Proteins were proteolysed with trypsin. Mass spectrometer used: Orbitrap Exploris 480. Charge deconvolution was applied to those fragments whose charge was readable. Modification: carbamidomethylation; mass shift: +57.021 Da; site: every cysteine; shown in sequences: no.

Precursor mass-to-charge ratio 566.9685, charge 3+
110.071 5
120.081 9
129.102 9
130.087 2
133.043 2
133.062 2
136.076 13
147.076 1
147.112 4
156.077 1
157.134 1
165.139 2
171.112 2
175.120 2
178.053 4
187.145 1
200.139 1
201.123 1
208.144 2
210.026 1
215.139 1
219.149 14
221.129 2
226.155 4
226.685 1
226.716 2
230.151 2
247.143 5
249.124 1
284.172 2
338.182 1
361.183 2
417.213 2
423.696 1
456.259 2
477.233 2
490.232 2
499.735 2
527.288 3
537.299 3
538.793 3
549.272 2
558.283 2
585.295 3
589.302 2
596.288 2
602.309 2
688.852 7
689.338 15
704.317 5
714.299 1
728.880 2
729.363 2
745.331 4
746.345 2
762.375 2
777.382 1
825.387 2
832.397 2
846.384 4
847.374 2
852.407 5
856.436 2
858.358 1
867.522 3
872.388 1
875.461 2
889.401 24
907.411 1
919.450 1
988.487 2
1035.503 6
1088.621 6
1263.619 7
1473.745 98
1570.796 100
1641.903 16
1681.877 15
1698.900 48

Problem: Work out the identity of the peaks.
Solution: 175.120 [y(1)] | 596.288 [y(5)] | 1035.503 [y(9)] | 1263.619 [y(11)] | 688.852 [y(12) 2+] | 1473.745 [y(13)] | 1570.796 [y(14)] | 226.155 [b(2)] | 777.382 [y(14)-NH3 2+] | 208.144 [b(2)-H2O] | 1698.900 [parent] | 136.076 [immonium Y]

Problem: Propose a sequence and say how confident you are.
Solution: KPPLLDRPGEGSYNR
ID confidence: firm
Close rivals: -

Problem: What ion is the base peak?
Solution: It is y(14) at m/z 1570.796: the last 14 residues (PPLLDRPGEGSYNR), charge 1+.

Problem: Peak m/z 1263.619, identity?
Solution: The peak at m/z 1263.619 belongs to y(11), i.e. the last 11 residues (LDRPGEGSYNR), charge 1+.